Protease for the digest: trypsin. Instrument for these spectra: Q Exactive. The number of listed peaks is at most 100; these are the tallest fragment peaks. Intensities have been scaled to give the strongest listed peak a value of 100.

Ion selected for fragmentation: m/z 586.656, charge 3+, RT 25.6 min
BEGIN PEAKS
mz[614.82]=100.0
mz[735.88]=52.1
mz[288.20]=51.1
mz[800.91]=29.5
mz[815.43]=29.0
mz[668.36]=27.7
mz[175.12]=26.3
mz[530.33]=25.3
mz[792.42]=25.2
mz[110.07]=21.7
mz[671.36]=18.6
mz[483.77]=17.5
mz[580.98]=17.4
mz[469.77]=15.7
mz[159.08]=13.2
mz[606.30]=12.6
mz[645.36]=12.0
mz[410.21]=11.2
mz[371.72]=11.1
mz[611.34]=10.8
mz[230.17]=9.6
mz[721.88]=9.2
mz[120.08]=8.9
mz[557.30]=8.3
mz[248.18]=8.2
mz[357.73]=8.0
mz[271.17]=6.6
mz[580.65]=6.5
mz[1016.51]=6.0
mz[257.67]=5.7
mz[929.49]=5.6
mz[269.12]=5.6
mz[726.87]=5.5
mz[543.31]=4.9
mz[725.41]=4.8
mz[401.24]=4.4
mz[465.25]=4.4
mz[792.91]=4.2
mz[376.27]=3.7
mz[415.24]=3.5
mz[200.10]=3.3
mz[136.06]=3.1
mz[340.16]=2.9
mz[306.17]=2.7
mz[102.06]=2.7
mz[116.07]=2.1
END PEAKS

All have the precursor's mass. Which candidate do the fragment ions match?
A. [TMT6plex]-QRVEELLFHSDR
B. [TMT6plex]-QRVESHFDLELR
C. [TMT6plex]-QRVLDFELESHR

B. Tally of matched b and y ions: 5 for A, 16 for B and 3 for C.

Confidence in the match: 99%
Fragment assignments: imm E = 102.06 | imm H = 110.07 | imm F = 120.08 | y1 = 175.12 | intact tag = 230.17 | b2^2 = 257.67 | y2-NH3 = 271.17 | y2 = 288.20 | b4^2 = 371.72 | b5^2 = 415.24 | y7^2 = 465.25 | b6^2 = 483.77 | y4 = 530.33 | b7^2 = 557.30 | prec-H2O^3 = 580.65 | prec-NH3^3 = 580.98 | b8-NH3^2 = 606.30 | b8^2 = 614.82 | y5 = 645.36 | b9^2 = 671.36 | b4-NH3 = 725.41 | b10-H2O^2 = 726.87 | b10^2 = 735.88 | y6 = 792.42 | y7 = 929.49 | y8 = 1016.51